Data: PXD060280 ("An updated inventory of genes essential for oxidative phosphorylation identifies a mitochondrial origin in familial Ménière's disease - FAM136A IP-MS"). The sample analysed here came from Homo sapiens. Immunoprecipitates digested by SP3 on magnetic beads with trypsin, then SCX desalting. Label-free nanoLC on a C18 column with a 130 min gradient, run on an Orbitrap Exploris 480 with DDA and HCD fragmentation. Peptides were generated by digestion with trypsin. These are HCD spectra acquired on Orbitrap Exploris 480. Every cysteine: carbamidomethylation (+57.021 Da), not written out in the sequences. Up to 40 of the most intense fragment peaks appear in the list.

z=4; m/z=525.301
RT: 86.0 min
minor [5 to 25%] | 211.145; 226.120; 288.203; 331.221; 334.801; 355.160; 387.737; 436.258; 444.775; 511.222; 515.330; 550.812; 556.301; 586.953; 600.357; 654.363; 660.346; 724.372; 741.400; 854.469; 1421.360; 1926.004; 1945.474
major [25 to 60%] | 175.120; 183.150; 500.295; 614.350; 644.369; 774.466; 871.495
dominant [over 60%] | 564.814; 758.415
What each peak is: 175.120 is y1 +R, 288.203 is y2 +L, 515.330 is y4 +NL, 644.369 is y5 +E, 758.415 is y6 +N, 871.495 is y7 +L, 211.145 is b2 +PI, 774.466 is b7, 387.737 is b7 2+, 436.258 is b8 2+ +P, 500.295 is b9 2+ +Q, 564.814 is b10 2+ +E, 614.350 is b11 2+ +V, 741.400 is y6-NH3, 854.469 is y7-NH3, 654.363 is y11-NH3 2+, 556.301 is b10-NH3 2+, 183.150 is a2, 226.120 is int(PQ), 355.160 is int(PQE)
Rank 1: PIKHQGLPQEVLNENLLR
Probability: 99%
Matched intensity: 79%; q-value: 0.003; Species: Bos taurus; Order not fixed by the main ion series: P1-I2, K3-L7, N15-L16